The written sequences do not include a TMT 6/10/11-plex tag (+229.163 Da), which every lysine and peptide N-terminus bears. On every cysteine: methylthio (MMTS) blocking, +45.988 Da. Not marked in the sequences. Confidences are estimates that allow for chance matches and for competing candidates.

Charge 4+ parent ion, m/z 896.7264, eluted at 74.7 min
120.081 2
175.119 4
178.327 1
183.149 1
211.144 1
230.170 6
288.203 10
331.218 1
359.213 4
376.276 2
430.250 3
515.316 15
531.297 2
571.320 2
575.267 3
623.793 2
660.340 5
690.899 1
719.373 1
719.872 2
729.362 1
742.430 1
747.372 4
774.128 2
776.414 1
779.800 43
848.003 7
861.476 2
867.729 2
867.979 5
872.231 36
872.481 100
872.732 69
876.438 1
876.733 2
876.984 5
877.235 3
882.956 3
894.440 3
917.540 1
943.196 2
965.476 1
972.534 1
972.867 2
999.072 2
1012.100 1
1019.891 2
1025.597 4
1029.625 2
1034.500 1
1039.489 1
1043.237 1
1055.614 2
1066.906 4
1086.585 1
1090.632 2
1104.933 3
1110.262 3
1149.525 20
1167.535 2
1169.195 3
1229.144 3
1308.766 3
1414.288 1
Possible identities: {"EATESFAS(+79.97)DPILYRPVAVALDTKGPEIR": "95%"}
PTMs: phosphorylation on S8; Chemical formula: C152[13C]8H258N37[15N]2O51P; Monoisotopic mass: 3582.8741 Da; Mass error: +0.7 ppm; Matched intensity: 84%; Bond coverage: 13 of 27; Protein's organism: Mus musculus; Order not shown by the fragments: S8-D9, P10-R14, P15-D21, T22-K23, G24-E26
Matched peaks: 872.481 [parent-H3PO4^4 isotope], 872.732 [parent-H3PO4^4 2nd isotope], 779.800 [y19^3], 872.231 [parent-H3PO4^4], 1149.525 [b9-H3PO4], 515.316 [y7^2], 288.203 [y2], 848.003 [y14^2], 230.170 [whole tag], 660.340 [b4], 175.119 [y1], 747.372 [b5], 359.213 [b1], 894.440 [b6], 1169.195 [y19^2], 1229.144 [b21-H3PO4^2], 430.250 [b2], 999.072 [y16-NH3^2], 531.297 [b3], 1029.625 [y7], 1055.614 [y17-NH3^2], 120.081 [imm F], 571.320 [y5], 719.373 [a5], 876.438 [b6-H2O], 183.149 [PI-CO internal], 331.218 [a1], 1034.500 [b8-H3PO4], 729.362 [b5-H2O], 965.476 [b7], 917.540 [y15-NH3^2], 211.144 [PI internal]

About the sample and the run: organism=Mus musculus. Sample conditions: strain: C57BL/6J; material: quadriceps muscle; extract: TiO2 phosphopeptide enrichment (acetyl-lysine flow-through); sex: male; mixed groups: young, aged, aged + Corylin, pooled reference. Proteolytic enzyme: trypsin. Measurements were performed with Orbitrap Fusion Lumos as the instrument.